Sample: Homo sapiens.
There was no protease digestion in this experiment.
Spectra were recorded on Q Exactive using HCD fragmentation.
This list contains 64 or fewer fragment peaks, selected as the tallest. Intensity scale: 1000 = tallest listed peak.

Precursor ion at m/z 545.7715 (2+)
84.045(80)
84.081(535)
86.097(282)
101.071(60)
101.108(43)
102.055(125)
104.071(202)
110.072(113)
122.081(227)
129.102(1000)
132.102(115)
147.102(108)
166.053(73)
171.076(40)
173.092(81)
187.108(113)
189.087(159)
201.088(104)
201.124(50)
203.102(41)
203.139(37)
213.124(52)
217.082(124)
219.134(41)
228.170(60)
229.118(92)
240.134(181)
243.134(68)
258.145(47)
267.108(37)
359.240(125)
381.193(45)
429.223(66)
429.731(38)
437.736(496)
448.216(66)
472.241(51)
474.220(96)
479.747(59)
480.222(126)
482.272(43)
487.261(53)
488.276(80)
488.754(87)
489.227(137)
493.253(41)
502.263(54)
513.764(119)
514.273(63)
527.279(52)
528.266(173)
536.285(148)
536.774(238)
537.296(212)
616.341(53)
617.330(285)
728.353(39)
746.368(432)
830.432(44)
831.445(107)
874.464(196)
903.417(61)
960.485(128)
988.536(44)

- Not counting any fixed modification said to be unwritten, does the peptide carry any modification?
  No reportable modification.

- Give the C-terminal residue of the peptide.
  L/I, leucine or isoleucine.

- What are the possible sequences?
  SEKEEEARL
Chance of being right: 99%

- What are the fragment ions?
    84.045 E-H2O immonium
  84.081 K-NH3 immonium
  86.097 L/I immonium
  101.108 K immonium
  102.055 E immonium
  132.102 y1
  189.087 a2
  217.082 b2
  359.240 y3
  429.223 y7-NH3++
  437.736 y7++
  474.220 b4
  480.222 b8++
  493.253 y8-H2O++
  617.330 y5
  728.353 y6-H2O
  746.368 y6
  874.464 y7

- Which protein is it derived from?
  Pescadillo homolog (PES1, O00541), residues 488 to 496.

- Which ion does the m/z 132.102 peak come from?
  m/z 132.102 represents y1, namely the last residue (L), charge 1+.

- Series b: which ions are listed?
  b2, b4 and b8.

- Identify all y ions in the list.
  y1, y3, y5, y6 and y7.